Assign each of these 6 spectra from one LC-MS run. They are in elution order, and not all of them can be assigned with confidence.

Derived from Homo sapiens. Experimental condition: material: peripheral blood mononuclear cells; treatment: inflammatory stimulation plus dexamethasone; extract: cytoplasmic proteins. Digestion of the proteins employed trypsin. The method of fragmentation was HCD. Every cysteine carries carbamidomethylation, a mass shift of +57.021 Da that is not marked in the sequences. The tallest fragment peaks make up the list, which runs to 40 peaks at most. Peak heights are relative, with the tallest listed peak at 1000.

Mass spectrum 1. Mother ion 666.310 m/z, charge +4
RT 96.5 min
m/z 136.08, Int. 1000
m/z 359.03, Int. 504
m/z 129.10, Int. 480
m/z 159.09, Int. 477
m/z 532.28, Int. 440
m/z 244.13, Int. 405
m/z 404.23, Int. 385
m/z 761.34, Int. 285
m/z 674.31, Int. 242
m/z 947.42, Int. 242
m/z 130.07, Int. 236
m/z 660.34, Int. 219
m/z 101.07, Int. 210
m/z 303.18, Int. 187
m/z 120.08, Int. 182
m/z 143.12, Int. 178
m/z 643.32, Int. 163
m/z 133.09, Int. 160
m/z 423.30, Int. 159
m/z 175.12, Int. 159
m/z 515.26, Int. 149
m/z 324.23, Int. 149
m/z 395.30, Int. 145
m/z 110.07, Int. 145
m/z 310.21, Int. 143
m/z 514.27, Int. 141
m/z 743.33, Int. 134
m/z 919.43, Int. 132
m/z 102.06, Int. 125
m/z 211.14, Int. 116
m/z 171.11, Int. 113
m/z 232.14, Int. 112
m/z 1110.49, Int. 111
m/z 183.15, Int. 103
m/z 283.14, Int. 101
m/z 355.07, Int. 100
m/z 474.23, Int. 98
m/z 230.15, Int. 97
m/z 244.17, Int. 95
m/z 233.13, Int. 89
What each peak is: Q immonium = 101.07, E immonium = 102.06, Y immonium = 136.08, W immonium = 159.09, y1+ = 175.12, int TK = 230.15, y2+ = 232.14, y3+ = 303.18, y4+ = 404.23, b4+ = 474.23, y5-H2O+ = 514.27, y5-NH3+ = 515.26, y5+ = 532.28, y6-NH3+ = 643.32, y6+ = 660.34, b6+ = 674.31, b7-H2O+ = 743.33, b7+ = 761.34, a8+ = 919.43, b8+ = 947.42, b9+ = 1110.49
Best match: SRTEAESWYQTKYEELQQTAGR picked at isotope +1, probability 45%; or SRTEAESWYQ[+0.9840]TKYEELQQTAGR, probability 40%
Either deamidation, or the instrument picked a heavier isotope.
Species: Homo sapiens

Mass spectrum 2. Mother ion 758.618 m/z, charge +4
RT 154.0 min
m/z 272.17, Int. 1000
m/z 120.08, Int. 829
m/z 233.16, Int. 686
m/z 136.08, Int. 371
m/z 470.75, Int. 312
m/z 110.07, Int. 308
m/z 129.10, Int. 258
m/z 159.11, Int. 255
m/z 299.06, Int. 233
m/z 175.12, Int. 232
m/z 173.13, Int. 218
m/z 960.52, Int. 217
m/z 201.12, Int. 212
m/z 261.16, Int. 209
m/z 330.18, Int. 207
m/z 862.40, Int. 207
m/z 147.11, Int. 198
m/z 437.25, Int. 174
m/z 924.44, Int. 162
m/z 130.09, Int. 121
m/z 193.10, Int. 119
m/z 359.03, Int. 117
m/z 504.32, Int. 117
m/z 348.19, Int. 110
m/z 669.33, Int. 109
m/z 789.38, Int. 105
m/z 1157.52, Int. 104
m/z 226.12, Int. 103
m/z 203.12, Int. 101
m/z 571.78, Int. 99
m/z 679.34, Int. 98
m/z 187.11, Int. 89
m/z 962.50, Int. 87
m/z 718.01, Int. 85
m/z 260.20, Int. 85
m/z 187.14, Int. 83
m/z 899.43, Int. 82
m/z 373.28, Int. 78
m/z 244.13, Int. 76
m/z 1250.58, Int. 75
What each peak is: F immonium = 120.08, Y immonium = 136.08, int SV-CO = 159.11, int IS-CO = 173.13, y1+ = 175.12, int SV = 187.11, int IS = 201.12, int SVG-H2O = 226.12, a2+ = 233.16, int SVG = 244.13, b2+ = 261.16, y2+ = 272.17, b3-H2O+ = 330.18, b3+ = 348.19, y9++ = 470.75, y11++ = 571.78, y18+++ = 679.34, y23+++ = 862.40, y25+++ = 924.44
Best match: FISVGYVDDTQFVRFDSDAASPRGEPR, probability 90%
Formula: C134H199N37O44; Calculated mass: 3030.4472 Da; Explained intensity: 66%; Species: Homo sapiens

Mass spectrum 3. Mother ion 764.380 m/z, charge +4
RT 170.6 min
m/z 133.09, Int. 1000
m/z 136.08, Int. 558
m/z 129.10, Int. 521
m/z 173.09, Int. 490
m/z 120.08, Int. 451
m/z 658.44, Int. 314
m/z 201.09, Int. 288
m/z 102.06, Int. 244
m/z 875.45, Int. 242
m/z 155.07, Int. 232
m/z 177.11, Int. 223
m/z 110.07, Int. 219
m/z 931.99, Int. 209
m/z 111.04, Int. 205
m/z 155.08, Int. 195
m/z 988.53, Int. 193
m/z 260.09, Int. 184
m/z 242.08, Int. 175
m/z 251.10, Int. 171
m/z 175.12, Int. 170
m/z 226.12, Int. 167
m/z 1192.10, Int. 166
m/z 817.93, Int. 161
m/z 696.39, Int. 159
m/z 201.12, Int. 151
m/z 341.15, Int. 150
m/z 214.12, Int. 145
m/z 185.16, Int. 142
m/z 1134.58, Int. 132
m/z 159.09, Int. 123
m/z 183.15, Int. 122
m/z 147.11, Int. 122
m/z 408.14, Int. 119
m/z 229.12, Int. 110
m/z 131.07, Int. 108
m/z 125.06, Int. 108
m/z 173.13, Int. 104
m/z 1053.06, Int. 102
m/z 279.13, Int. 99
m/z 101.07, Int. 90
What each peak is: Q immonium = 101.07, E immonium = 102.06, y1-H2O+ = 129.10, Y immonium = 136.08, y1+ = 147.11, a2+ = 173.09, b2+ = 201.09, int DGS-H2O = 242.08, int DGS = 260.09, int DYE = 408.14, y6+ = 658.44, y12++ = 696.39, y14++ = 817.93, y15++ = 875.45, y16++ = 931.99, y17++ = 988.53, y18++ = 1053.06, y19++ = 1134.58, y20++ = 1192.10
Best match: AEDGSVIDYELIDQDARDLYDAGVKRK, probability 90%
Formula: C131H208N36O48; Calculated mass: 3053.4942 Da; Explained intensity: 50%; Species: Homo sapiens

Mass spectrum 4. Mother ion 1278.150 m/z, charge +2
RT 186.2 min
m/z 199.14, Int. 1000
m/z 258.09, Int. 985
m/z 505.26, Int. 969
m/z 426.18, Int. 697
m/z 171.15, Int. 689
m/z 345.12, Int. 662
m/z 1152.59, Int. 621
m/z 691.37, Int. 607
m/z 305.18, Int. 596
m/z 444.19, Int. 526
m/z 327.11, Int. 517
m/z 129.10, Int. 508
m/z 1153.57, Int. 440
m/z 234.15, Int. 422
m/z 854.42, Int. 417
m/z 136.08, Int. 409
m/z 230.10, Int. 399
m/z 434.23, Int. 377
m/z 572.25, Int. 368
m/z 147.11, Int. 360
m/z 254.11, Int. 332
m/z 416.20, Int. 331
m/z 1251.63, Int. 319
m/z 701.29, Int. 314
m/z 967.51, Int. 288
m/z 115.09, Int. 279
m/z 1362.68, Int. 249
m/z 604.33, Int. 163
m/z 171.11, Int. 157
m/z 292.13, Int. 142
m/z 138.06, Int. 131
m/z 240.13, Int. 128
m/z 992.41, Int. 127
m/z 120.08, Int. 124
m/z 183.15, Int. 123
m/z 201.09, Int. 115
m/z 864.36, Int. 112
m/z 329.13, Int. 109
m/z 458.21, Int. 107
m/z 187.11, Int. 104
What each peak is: y1-H2O+ = 129.10, Y immonium = 136.08, y1+ = 147.11, int VA = 171.11, a2+ = 171.15, int SV = 187.11, b2+ = 199.14, int AE = 201.09, int PC-CO = 230.10, y2+ = 234.15, int PC = 258.09, int YQ = 292.13, y3+ = 305.18, int PCS-H2O = 327.11, int PCS = 345.12, y4+ = 434.23, int PCSV = 444.19, int LPCS = 458.21, y5+ = 505.26, int PCSVQ = 572.25, y6+ = 604.33, y7+ = 691.37, int PCSVQE = 701.29, y8+ = 854.42, y9+ = 967.51, y11+ = 1152.59, y12+ = 1251.63, y13-NH3+ = 1362.68
Best match: VVLPCSVQEYQVGQLYSVAEASK picked at isotope +1, probability 90%
Formula: C113H180N28O37S; Calculated mass: 2553.2785 Da; Explained intensity: 81%; Species: Homo sapiens

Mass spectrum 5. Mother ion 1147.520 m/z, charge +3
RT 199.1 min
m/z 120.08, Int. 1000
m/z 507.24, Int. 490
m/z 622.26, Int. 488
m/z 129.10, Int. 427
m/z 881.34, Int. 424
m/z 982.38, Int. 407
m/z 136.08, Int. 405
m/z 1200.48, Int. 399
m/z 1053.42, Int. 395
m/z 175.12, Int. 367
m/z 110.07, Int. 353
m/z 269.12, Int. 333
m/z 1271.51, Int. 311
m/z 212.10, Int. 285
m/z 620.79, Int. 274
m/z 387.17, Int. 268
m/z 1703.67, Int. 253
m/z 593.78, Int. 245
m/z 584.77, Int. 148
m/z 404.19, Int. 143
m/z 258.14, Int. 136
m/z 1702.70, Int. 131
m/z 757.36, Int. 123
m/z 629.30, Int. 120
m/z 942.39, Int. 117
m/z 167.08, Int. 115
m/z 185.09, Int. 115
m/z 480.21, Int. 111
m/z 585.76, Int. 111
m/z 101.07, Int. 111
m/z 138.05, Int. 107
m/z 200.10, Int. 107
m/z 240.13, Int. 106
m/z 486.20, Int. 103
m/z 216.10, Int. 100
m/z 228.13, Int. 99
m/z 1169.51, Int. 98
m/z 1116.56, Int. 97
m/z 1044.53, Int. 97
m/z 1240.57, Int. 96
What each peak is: a1+ = 101.07, H immonium = 110.07, F immonium = 120.08, Y immonium = 136.08, y1+ = 175.12, int PN = 212.10, b2+ = 216.10, int IN = 228.13, int AVS-H2O = 240.13, int AVS = 258.14, int PNG = 269.12, b9++ = 480.21, y4+ = 507.24, b11-H2O++ = 584.77, b11++ = 593.78, b12-NH3++ = 620.79, y5+ = 622.26, b12++ = 629.30, b7+ = 757.36, y8+ = 881.34, b9-NH3+ = 942.39, y9+ = 982.38, y10+ = 1053.42, b11-NH3+ = 1169.51, y11+ = 1200.48, b12-NH3+ = 1240.57, y12+ = 1271.51, y16+ = 1702.70
Best match: QSFTGHVSDINAVSFFPNGYAFATGSDDATCR picked at isotope +1, probability 85%
Formula: C150H215N41O51S; Calculated mass: 3438.5211 Da; Explained intensity: 80%; Species: Homo sapiens

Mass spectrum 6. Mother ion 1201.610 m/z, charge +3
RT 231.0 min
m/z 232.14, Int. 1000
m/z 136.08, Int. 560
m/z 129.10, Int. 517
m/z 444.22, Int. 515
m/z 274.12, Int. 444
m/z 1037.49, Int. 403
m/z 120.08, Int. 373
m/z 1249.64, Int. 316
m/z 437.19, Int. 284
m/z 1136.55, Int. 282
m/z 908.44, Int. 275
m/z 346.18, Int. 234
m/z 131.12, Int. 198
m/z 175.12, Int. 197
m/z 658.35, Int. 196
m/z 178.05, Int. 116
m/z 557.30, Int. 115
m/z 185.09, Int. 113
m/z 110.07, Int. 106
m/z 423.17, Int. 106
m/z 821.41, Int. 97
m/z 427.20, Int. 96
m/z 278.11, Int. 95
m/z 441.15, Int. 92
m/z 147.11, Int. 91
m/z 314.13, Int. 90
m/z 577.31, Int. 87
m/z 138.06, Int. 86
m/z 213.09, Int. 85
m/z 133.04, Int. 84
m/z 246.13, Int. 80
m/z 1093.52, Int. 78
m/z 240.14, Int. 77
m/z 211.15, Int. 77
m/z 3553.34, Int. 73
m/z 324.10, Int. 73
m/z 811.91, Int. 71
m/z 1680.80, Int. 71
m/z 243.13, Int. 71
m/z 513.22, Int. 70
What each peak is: C(cam) immonium = 133.04, Y immonium = 136.08, y1+ = 175.12, int PD-CO = 185.09, int LP = 211.15, int PD = 213.09, y2+ = 232.14, int IE = 243.13, a2+ = 246.13, b2+ = 274.12, int YN = 278.11, int CY = 324.10, int CYV = 423.17, y4-NH3+ = 427.20, b3+ = 437.19, y4+ = 444.22, y5+ = 557.30, y6+ = 658.35, y7+ = 821.41, y8+ = 908.44, y9+ = 1037.49, y10+ = 1136.55, y11+ = 1249.64
Best match: LCYVGYNIEQEQKLALETTVLVESYTLPDGR picked at isotope +1, probability 85%
Formula: C160H253N39O53S; Calculated mass: 3600.8022 Da; Explained intensity: 70%; Species: Homo sapiens